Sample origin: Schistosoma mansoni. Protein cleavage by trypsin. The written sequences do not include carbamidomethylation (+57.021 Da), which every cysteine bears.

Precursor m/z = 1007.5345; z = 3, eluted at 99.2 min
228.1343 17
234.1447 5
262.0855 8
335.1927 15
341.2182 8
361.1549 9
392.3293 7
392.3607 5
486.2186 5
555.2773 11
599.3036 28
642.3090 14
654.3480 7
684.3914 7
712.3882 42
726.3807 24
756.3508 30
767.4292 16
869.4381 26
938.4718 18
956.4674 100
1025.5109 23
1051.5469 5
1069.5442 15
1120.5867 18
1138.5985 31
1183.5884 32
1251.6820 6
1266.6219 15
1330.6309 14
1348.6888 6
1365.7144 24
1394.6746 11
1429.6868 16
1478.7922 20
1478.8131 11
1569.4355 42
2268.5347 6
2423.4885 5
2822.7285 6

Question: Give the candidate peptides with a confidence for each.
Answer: IPTASELPESIINLIVM[Oxidation]NISINSGYTSK
ID confidence: 99%

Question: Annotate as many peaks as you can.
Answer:
ion	m/z
int IN	228.13
y2	234.14
int M[Oxidation]N	262.09
y3	335.19
int IIN	341.22
int VM[Oxidation]N	361.15
int PTASE	486.22
y5	555.28
b6	599.30
y6	642.31
int PESIIN	654.35
a7	684.39
b7	712.39
y7	756.35
y8	869.44
y9	956.47
b10	1025.51
y10-H2O	1051.55
y10	1069.54
b11-H2O	1120.59
b11	1138.60
y11	1183.59
b12	1251.68
y12	1330.63
b13-NH3	1348.69
b13	1365.71
y13	1429.69
y14-CH4SO	1478.79
b14	1478.81